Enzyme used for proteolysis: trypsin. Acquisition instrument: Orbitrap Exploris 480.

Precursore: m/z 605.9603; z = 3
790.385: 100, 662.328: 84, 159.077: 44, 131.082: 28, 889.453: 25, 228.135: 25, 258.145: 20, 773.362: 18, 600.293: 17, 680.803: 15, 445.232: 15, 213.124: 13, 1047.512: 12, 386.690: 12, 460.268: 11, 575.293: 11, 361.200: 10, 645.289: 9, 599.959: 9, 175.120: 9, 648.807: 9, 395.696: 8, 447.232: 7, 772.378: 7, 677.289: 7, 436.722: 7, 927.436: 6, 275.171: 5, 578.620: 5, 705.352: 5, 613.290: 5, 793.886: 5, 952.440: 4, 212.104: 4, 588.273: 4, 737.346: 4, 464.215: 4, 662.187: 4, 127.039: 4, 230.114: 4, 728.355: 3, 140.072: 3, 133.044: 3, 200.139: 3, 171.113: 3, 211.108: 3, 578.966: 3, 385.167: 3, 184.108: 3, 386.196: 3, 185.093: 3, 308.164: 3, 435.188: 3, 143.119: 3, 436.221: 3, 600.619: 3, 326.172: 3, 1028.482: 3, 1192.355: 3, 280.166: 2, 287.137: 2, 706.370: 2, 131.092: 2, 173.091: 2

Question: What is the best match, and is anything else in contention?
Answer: QTILAM[Oxidation]NTHLDDQGSR
Est. probability: 0.99

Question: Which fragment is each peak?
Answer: 175.120 is y1 | 212.104 is b2-18 | 230.114 is b2 | 326.172 is b3-17 | 386.690 is y7-18^2 | 395.696 is y7^2 | 447.232 is y4 | 464.215 is y8^2 | 599.959 is p-18^3 | 600.293 is p-17^3 | 613.290 is y11-64^2 | 645.289 is y11^2 | 648.807 is y12-64^2 | 677.289 is y6 | 680.803 is y12^2 | 737.346 is y13^2 | 790.385 is y7 | 793.886 is y14^2 | 889.453 is b8 | 927.436 is y8 | 1028.482 is y9

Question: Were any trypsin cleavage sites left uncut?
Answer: None.

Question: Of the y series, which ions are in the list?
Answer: y1, y4, y6, y7, y8, y9, y11, y12, y13 and y14.